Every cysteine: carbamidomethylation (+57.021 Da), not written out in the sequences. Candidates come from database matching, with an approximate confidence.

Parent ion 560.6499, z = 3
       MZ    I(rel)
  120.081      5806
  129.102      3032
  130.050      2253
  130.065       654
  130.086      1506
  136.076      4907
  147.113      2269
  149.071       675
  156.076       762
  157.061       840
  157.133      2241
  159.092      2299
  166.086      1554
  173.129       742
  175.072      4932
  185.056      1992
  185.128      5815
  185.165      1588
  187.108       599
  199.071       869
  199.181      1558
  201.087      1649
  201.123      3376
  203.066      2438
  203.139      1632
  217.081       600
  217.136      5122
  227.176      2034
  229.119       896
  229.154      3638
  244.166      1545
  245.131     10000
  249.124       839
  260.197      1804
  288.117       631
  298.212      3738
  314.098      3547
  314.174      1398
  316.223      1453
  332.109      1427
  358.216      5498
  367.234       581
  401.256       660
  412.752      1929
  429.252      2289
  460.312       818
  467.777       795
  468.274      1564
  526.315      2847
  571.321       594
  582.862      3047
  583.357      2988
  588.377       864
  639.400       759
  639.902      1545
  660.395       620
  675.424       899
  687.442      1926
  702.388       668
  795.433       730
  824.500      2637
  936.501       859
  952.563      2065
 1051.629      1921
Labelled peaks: [(147.11, "y1+"), (260.20, "y2+"), (460.31, "y4+"), (588.38, "y5+"), (687.44, "y6+"), (824.50, "y7+"), (412.75, "y7++"), (952.56, "y8+"), (1051.63, "y9+"), (526.32, "y9++"), (582.86, "y10++"), (639.40, "y11++"), (203.07, "b2+"), (332.11, "b3+"), (129.10, "y1-H2O+"), (130.09, "y1-NH3+"), (467.78, "y8-H2O++"), (468.27, "y8-NH3++"), (185.06, "b2-H2O+"), (314.10, "b3-H2O+"), (175.07, "a2+"), (288.12, "internal-SEA"), (298.21, "internal-ALL"), (314.17, "internal-EAL")]
Best match: DSEALLVQHVQSLLK (secure, 99%)
Chemical formula: C74H126N20O24; Precursor error: +1.5 ppm; Explained intensity: 37%; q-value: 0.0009; Taxon: Nematostella vectensis; Precursor neutral mass: 1678.928 Da; Cleavage: one end was not made by the enzyme; Order not shown by the fragments: D1-S2, S12-L13

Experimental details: Organism(s): Nematostella vectensis. The study compares proteomes, especially toxin abundances, across life stages of the sea anemone Nematostella vectensis. Unfertilized eggs (4 replicates) were re-run separately from other stages to avoid carry-over of abundant adult toxins, and one adult female sample was re-run for comparability with the earlier dataset. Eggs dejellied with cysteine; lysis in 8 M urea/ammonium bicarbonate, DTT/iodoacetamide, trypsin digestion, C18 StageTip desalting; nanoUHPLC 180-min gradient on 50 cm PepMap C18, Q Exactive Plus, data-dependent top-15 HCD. Protease used: trypsin. The peptide ions were fragmented by HCD.